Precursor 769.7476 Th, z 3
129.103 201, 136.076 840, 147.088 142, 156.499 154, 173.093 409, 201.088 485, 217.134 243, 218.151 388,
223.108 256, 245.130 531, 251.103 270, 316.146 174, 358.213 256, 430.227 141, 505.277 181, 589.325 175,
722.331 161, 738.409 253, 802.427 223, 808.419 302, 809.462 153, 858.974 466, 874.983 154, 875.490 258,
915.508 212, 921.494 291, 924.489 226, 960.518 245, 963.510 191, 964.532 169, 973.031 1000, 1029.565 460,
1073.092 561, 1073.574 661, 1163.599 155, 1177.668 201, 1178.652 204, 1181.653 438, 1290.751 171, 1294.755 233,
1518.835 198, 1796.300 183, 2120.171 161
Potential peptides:
- AESTAVMVDIITILKEYPN(deam)AK (prob. 98%)
Modifications: deamidation on N19
Formula: C103H171N23O34S
Error: +5.6 ppm
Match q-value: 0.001
From protein: OmpA/MotB domain protein (Celly_1243, F0RGP2)
Residues the ladder does not order: A1-E2, S3-V6, D9-I10, T12-I13, L14-K15, E16-Y17, P18-N19, A20-K21
Peaks accounted for: {"129.103": "y(1)-H2O", "136.076": "Y immonium", "173.093": "a(2)", "201.088": "b(2)", "218.151": "y(2)", "316.146": "y(3)-NH3", "430.227": "y(4)", "589.325": "y(10)(2+)", "722.331": "y(6)", "809.462": "y(14)(2+)", "874.983": "y(15)(2+)", "875.490": "y(15)(2+) M+1", "915.508": "y(16)-H2O(2+)", "963.510": "y(8)", "1177.668": "y(10)", "1290.751": "y(11)", "1518.835": "y(13)"}

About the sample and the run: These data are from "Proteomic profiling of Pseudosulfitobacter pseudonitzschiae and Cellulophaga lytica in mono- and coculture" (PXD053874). The study's record names Cellulophaga lytica and Pseudosulfitobacter pseudonitzschiae. Recorded for this sample: material: cells from agar colonies; medium: RMAR agar (1.2% agar). Digestion was done with trypsin. The mass spectrometer used was Orbitrap Exploris 480, with HCD as the fragmentation method.